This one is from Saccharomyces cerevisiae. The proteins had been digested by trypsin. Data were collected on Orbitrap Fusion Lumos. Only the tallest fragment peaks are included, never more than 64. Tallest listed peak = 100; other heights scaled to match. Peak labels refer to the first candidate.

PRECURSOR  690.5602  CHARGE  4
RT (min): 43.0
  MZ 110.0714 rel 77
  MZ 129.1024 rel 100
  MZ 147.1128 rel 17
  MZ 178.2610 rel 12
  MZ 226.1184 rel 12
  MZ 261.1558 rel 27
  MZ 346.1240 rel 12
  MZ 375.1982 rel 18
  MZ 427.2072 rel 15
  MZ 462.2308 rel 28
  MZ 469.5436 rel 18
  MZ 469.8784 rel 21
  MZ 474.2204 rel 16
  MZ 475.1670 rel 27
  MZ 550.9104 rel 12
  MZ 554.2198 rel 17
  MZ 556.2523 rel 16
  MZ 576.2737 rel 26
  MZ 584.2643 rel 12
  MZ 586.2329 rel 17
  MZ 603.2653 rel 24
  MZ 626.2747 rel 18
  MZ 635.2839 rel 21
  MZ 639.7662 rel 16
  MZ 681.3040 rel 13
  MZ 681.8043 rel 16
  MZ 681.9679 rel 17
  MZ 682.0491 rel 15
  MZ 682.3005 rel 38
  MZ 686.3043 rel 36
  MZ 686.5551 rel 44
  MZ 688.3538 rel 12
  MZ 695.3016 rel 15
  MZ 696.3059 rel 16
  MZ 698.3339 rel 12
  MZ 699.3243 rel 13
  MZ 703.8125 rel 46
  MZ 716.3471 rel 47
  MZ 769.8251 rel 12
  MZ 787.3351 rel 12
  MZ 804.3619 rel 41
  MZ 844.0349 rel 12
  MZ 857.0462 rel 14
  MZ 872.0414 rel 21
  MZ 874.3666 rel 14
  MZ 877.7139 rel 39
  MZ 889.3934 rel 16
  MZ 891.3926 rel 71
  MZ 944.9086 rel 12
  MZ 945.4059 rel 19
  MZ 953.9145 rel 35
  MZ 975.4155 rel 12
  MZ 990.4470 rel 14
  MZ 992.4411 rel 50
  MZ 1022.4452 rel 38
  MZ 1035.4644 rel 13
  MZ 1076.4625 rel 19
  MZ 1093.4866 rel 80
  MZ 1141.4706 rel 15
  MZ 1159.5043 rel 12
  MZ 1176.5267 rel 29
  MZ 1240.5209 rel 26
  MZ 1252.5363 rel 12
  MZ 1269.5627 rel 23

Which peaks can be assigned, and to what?
110.07 is imm(H), 129.10 is y1-H2O, 147.11 is y1, 261.16 is y2, 346.12 is TED internal, 375.20 is y3, 427.21 is b7^2, 462.23 is y4, 469.54 is b12^3, 469.88 is b12^3 isotope, 474.22 is b4, 475.17 is TEDE internal, 556.25 is b14^3, 576.27 is y5, 586.23 is b5-NH3, 603.27 is b5, 626.27 is b11-H2O^2, 635.28 is b11^2, 681.97 is y18^3, 682.30 is y18^3 isotope, 686.30 is parent-NH3^4, 686.56 is parent-NH3^4 isotope, 688.35 is a6, 695.30 is b12-NH3^2, 698.33 is b6-H2O, 699.32 is b6-NH3, 703.81 is b12^2, 716.35 is b6, 787.34 is y7-NH3, 804.36 is y7, 844.03 is y22^3, 874.37 is y8-NH3, 877.71 is y23^3, 889.39 is y16^2, 891.39 is y8, 944.91 is y17-H2O^2, 945.41 is y17-NH3^2, 953.91 is y17^2, 975.42 is y9-NH3, 990.45 is y18-CH4SO^2, 992.44 is y9, 1022.45 is y18^2, 1035.46 is b18^2, 1076.46 is y10-NH3, 1093.49 is y10, 1176.53 is y11-CH4SO, 1240.52 is y11, 1252.54 is b11-NH3, 1269.56 is b11

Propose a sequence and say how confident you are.
KTEDEIHEDTAHLM(ox)TTSNNNSNNK
Conf.: 99%